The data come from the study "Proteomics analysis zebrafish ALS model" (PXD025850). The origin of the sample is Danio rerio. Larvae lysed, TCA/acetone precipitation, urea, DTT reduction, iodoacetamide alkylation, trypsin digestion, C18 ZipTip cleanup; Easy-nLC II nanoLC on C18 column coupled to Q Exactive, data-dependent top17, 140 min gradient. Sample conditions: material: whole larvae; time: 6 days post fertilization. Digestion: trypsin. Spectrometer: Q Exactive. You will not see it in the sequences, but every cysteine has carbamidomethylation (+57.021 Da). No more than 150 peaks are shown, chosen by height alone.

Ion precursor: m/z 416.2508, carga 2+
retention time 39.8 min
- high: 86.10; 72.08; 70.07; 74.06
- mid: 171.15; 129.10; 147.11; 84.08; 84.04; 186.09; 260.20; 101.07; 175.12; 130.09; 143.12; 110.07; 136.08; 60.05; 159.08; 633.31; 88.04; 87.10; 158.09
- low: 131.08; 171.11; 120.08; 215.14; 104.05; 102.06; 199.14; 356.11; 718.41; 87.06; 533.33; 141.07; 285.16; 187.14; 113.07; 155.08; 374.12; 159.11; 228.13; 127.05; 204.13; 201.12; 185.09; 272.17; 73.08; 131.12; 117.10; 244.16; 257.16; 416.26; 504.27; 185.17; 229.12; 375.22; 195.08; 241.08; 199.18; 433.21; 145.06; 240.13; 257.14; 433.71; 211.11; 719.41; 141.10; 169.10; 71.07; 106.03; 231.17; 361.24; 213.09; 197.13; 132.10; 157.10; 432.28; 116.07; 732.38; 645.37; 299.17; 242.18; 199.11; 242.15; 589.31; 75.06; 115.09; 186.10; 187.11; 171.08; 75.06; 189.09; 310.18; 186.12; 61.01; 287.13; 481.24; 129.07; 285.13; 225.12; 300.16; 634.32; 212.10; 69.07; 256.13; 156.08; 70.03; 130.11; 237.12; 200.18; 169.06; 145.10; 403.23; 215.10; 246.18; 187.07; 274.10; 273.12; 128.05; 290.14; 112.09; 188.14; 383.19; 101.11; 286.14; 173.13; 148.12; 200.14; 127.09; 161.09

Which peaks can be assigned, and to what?
147.11 [y1 +K] | 260.20 [y2 +L] | 361.24 [y3 +T] | 432.28 [y4 +A] | 533.33 [y5 +T] | 718.41 [y7 +GQ] | 171.11 [b2 +LG] | 299.17 [b3 +Q] | 129.10 [y1-H2O] | 130.09 [y1-NH3] | 242.18 [y2-H2O] | 383.19 [b4-NH3] | 143.12 [a2] | 287.13 [int(GQT)] | 74.06 [immonium T] | 84.04 [immonium Q-NH3] | 84.08 [immonium K-NH3] | 86.10 [immonium L/I] | 101.07 [immonium Q] | 101.11 [immonium K] | 75.06 [immonium T isotope] | 87.10 [immonium L/I isotope] | 130.11 [y1-H2O isotope] | 148.12 [y1 isotope] | 719.41 [y7 isotope]

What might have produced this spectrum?
LGQTATLK - 99%

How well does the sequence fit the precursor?
The deviation from the calculated m/z of 416.2504 is +1.1 ppm.

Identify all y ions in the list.
y1, y2, y3, y4, y5 and y7.

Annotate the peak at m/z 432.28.
The ion observed at m/z 432.28 is y4. It represents the last 4 residues (ATLK), charge 1+.